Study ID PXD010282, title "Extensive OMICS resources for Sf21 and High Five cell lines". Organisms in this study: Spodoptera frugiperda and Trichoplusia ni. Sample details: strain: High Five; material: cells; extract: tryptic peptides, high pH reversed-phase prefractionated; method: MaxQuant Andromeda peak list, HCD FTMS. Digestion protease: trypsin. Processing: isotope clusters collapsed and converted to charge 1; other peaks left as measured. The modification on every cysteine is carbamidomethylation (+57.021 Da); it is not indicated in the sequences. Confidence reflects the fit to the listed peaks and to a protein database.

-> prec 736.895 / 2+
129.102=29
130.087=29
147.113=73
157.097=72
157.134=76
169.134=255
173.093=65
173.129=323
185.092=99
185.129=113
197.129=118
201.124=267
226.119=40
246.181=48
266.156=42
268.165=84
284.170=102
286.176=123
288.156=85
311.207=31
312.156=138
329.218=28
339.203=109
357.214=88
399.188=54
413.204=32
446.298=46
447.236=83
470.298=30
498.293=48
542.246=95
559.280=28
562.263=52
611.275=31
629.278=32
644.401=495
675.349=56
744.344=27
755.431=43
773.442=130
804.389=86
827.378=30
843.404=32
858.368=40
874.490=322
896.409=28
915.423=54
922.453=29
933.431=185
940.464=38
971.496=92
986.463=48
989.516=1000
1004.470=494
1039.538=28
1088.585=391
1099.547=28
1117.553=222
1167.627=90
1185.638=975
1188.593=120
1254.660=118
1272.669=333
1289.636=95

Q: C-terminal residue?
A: Lysine [K].

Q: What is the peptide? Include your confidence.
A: {"SLSPVDTEPTSLVK": "secure"}

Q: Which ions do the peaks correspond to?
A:
* 129.102 = y1-H2O
* 130.087 = y1-NH3
* 147.113 = y1
* 157.097 = internal SP-CO
* 169.134 = internal PV-CO
* 173.129 = a2
* 185.092 = internal SP
* 197.129 = internal PV
* 201.124 = b2
* 246.181 = y2
* 288.156 = b3
* 312.156 = internal PVD
* 399.188 = internal SPVD
* 413.204 = internal PVDT
* 446.298 = y4
* 498.293 = internal PTSLV
* 542.246 = internal PVDTE
* 644.401 = y6
* 755.431 = y7-H2O
* 773.442 = y7
* 874.490 = y8
* 989.516 = y9
* 1088.585 = y10
* 1167.627 = y11-H2O
* 1185.638 = y11
* 1254.660 = y12-H2O
* 1272.669 = y12

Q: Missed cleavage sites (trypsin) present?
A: There are none.

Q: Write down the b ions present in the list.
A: b2 and b3.

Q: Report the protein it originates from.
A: Protein spinster isoform X1 (LOC113498961, A0A7E5W3F1, Trichoplusia ni), residues 424 to 437.

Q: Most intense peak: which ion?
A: The peak at m/z 989.516 belongs to y9, i.e. the last 9 residues (DTEPTSLVK), charge 1+.